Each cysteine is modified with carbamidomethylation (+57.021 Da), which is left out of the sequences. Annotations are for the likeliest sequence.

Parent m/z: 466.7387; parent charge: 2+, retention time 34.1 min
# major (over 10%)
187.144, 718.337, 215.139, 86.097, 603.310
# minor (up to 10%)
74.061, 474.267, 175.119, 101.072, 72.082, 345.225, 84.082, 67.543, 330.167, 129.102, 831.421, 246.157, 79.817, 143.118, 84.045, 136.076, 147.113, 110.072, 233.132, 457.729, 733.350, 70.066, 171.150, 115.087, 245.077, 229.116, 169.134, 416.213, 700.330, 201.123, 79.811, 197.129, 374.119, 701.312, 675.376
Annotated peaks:
y1 +R	175.119
y2 +A	246.157
y3 +V	345.225
y4 +E	474.267
y5 +E	603.310
y6 +D	718.337
y7 +L	831.421
y7^2+	416.213
b2 +TL	215.139
b3 +D	330.167
y6-H2O	700.330
y6-NH3	701.312
b2-H2O	197.129
a1	74.061
a2	187.144
precursor-H2O^2+	457.729
int. LD-CO	201.123
int. LD	229.116
int. DE	245.077
int. DEE	374.119
immonium V	72.082
immonium E-H2O	84.045
immonium L/I	86.097
Proposed sequence: TLDEEVAR
Est. probability: 99%
Lower-ranked matches: nothing close
Elemental formula: C38H65N11O16
Calculated mass: 931.4611 Da
Precursor error: +1.9 ppm
Explained intensity: 86%
Bonds covered: 7 of 7
Precursor neutral mass: 931.463 Da

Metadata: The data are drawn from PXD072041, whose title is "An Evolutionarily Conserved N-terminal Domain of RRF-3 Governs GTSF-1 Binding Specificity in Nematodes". Organisms in this study: Caenorhabditis briggsae and Pristionchus pacificus. The study tests whether the nematode GTSF-1 binds the RNA-dependent RNA polymerase RRF-3, rather than PIWI, across nematode species, and maps the binding domain. Immunoprecipitation with mass spectrometry of GTSF-1 from gravid adult lysates of C. briggsae and P. pacificus was compared with rabbit IgG control pull-downs or gtsf-1 deletion animals, with 4 biological replicates. Conditions of this sample: material: whole animals (gravid adults); genotype: wild type; treatment: IgG control (rabbit IgG); time: adult; extract: immunoprecipitation. Protein cleavage by trypsin. MS2 spectra: HCD, acquired on Q Exactive Plus.